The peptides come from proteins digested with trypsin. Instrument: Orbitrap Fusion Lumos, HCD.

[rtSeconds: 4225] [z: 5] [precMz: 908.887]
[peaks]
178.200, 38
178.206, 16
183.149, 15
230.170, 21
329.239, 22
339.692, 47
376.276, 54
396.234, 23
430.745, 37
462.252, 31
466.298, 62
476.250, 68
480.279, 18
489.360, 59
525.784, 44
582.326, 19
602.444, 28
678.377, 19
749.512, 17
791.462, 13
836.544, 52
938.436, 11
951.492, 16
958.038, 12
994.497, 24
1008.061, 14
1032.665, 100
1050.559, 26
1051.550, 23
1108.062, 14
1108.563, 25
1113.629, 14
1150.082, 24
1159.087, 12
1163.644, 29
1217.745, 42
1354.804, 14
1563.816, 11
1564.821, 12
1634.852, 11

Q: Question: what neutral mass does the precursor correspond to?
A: From (m/z − 1.00728) × 5 we get 4539.399 Da.

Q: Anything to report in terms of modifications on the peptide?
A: Yes. The peptide carries the following: a TMT 6/10/11-plex tag on the N-terminus, carbamidomethylation on C6 and a TMT 6/10/11-plex tag on K37.

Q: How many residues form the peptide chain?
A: Length: 37 residues.

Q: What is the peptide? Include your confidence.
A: [TMT6plex]-VHPDLC[Carbamidomethyl]VIWVDAHTDINTPLTTSSGNLHGQPVSFLLK[TMT6plex] (near certain)

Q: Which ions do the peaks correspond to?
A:
* 230.170 = cleaved tag
* 329.239 = b1
* 339.692 = b4++
* 376.276 = y1
* 396.234 = b5++
* 466.298 = b2
* 476.250 = b6++
* 489.360 = y2
* 525.784 = b7++
* 582.326 = b8++
* 602.444 = y3
* 678.377 = b4
* 749.512 = y4
* 791.462 = b5
* 836.544 = y5
* 951.492 = b6
* 994.497 = b15++
* 1008.061 = y17++
* 1032.665 = y7
* 1050.559 = b7
* 1108.062 = b17++
* 1108.563 = b28+++
* 1150.082 = b18-NH3++
* 1163.644 = b8
* 1217.745 = y9
* 1354.804 = y10
* 1563.816 = b11
* 1564.821 = b11 13C
* 1634.852 = b12

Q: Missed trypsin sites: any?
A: Missed sites: 0.

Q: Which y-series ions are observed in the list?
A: y1, y2, y3, y4, y5, y7, y9, y10 and y17.

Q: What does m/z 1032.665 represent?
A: The peak at m/z 1032.665 is the ion y7, which here means the last 7 residues (PVSFLLK), charge 1+.

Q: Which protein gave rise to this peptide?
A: Arginase-1 (Arg1, Q61176), residues 114 to 150.